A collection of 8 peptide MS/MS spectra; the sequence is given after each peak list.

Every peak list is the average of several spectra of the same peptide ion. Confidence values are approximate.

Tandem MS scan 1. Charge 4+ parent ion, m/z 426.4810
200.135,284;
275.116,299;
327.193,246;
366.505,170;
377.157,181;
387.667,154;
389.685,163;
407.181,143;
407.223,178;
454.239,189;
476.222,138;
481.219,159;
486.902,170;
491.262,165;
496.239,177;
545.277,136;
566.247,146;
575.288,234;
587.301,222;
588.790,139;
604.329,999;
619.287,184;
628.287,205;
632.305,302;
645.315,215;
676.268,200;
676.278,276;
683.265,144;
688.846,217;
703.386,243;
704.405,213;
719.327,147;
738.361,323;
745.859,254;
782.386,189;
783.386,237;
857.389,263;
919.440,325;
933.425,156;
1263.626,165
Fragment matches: 919.440 y7; 632.305 y11 2+; 745.859 y13 2+; 327.193 b3; 688.846 y12 2+; 645.315 y5; 628.287 y5-NH3; 782.386 y6; 407.223 y3; 1263.626 y11; 588.790 y10 2+; 545.277 y9 2+
Ranking:
#1 IVNLSSVAHHHTYPK (near certain)
Modifications: none
Calculated monoisotopic mass: 1701.8951 Da
Matched intensity: 29%

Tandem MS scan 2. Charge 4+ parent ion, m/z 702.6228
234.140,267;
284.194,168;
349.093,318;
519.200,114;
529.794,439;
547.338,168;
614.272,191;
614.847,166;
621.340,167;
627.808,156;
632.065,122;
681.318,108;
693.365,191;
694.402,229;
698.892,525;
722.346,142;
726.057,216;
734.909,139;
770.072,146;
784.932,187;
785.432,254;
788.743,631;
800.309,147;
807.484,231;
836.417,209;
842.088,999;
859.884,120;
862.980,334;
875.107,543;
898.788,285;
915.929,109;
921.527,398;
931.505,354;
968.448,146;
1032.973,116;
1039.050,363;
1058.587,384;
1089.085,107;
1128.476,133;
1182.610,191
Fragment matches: 842.088 y24 3+; 788.743 y23 3+; 875.107 y25 3+; 698.892 y13 2+; 529.794 y9 2+; 921.527 y8; 1058.587 y9; 1039.050 y20 2+; 931.505 y18 2+; 862.980 y17 2+; 349.093 C(cam)GM internal; 898.788 y26 3+; 234.140 y2; 785.432 y15 2+ iso1; 807.484 y7; 694.402 y6; 726.057 y21 3+; 1182.610 y23 2+; 614.272 b6-H2O; 784.932 y15 2+; 284.194 b3; 547.338 y5; 621.340 y18 3+; 614.847 y11 2+
Ranking:
#1 IAVC(cam)GMVSQHGVTAPAGIHNLFSLISK (near certain)
Modifications: carbamidomethylation on C4
Calculated monoisotopic mass: 2806.4622 Da
Matched intensity: 78%

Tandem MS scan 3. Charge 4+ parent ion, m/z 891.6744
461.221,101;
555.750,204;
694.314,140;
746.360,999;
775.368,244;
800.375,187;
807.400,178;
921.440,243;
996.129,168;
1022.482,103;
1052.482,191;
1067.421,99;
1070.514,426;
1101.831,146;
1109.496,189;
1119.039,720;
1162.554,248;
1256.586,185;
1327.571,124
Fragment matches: 746.360 y20 3+; 1119.039 y20 2+; 1070.514 y19 2+; 1162.554 y21 2+; 775.368 y21 3+; 921.440 b9; 1052.482 b10; 1109.496 b11; 1256.586 y23 2+; 807.400 b8; 1101.831 y31 3+; 694.314 b7; 1327.571 b13
Ranking:
#1 LFSTMGGINMGMSPPGTQSLHPHQSFDEVFVSK (very likely)
Modifications: none
Calculated monoisotopic mass: 3562.6683 Da
Matched intensity: 82%

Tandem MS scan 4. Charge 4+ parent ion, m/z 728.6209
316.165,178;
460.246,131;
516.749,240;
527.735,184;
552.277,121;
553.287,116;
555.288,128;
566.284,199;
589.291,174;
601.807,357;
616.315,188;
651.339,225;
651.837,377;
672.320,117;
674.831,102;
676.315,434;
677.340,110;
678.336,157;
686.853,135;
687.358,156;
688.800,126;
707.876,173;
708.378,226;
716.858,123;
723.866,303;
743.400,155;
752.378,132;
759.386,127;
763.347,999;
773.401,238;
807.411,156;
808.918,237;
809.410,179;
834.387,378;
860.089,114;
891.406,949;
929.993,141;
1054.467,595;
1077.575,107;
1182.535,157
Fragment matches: 763.347 y7; 891.406 y9; 1054.467 y10; 676.315 y6; 834.387 y8; 723.866 b14 2+; 773.401 b15 2+; 808.918 b16 2+; 527.735 y10 2+; 809.410 y16-H2O 2+; 316.165 b3; 589.291 y5; 1182.535 y11; 460.246 y4
Ranking:
#1 IMAPNAGEIIHEAVVALQYGASSEDVAR (very likely)
Modifications: none
Calculated monoisotopic mass: 2910.4546 Da
Matched intensity: 54%

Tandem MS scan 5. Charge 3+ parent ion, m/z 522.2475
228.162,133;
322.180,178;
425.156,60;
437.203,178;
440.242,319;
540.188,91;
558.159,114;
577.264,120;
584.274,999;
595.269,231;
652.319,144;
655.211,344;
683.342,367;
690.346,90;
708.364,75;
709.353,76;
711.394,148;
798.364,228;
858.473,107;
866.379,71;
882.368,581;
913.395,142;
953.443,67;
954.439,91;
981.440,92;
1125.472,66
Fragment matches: 584.274 y4; 882.368 b8; 683.342 y5; 655.211 PDPDDD internal; 440.242 b4; 798.364 y6; 437.203 y3; 322.180 y2; 652.319 b6; 913.395 y7; 228.162 b2; 981.440 b9; 540.188 PDPDD internal; 953.443 a9; 1125.472 y9; 425.156 PDPD internal
Ranking:
#1 KVPDPDDDVFDFR (near certain)
Modifications: none
Calculated monoisotopic mass: 1563.7205 Da
Matched intensity: 78%

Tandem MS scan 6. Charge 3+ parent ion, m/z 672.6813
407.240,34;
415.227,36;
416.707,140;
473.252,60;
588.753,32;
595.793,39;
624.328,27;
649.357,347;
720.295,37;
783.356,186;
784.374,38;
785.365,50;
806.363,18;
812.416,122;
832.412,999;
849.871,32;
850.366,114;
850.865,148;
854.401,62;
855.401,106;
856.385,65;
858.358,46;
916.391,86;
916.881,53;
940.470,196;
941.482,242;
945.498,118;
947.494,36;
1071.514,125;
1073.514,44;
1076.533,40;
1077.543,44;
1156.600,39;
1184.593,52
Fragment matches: 832.412 y7; 649.357 b6; 940.470 b8; 416.707 y7 2+; 1071.514 b9; 812.416 b7; 945.498 y8; 473.252 y8 2+; 1184.593 b10; 1077.543 y9 iso1; 1076.533 y9; 1156.600 a10; 407.240 b4
Ranking:
#1 HGIVIEYQMLPC(cam)LDLSK (very likely)
Modifications: carbamidomethylation on C12
Calculated monoisotopic mass: 2015.0220 Da
Matched intensity: 61%

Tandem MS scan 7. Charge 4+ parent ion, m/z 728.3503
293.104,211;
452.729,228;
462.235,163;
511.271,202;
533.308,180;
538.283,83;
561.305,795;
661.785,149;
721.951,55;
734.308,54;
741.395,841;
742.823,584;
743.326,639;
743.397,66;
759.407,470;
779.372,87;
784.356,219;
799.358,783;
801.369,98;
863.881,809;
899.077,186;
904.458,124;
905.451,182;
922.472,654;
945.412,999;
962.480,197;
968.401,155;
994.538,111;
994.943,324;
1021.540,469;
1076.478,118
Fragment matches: 945.412 y16 2+; 741.395 b8-H2O; 863.881 y15 2+; 561.305 b6; 799.358 y14 2+; 922.472 b9; 743.326 y13 2+ iso1; 742.823 y13 2+; 759.407 b8; 1021.540 b10; 994.943 y17 2+; 452.729 b9-H2O 2+; 511.271 b10 2+; 962.480 y9; 533.308 a6; 462.235 b5; 904.458 b9-H2O; 1076.478 y18 2+; 734.308 y13-NH3 2+
Ranking:
#1 HPGVAVPTYVYELYDEDTRPGSTSEK (very likely)
Modifications: none
Calculated monoisotopic mass: 2909.3719 Da
Matched intensity: 84%

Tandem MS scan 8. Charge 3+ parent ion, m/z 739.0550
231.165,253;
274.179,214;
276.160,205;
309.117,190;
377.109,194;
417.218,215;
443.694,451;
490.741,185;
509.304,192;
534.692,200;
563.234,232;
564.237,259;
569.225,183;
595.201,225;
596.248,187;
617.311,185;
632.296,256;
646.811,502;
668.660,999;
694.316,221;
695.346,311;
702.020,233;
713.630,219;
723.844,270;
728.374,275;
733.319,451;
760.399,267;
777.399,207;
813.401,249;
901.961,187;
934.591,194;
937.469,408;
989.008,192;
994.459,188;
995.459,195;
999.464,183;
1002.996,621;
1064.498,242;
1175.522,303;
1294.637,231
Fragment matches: 646.811 y11 2+; 443.694 y7 2+; 937.469 y17 2+; 695.346 y12 2+; 563.234 y5; 901.961 y16 2+; 999.464 y8
Ranking:
#1 IVEAGDLKPPPVLWHEDSGR (very likely)
Modifications: none
Calculated monoisotopic mass: 2214.1433 Da
Matched intensity: 21%

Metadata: Origin (species): Zea mays. The spectra were recorded with CID fragmentation.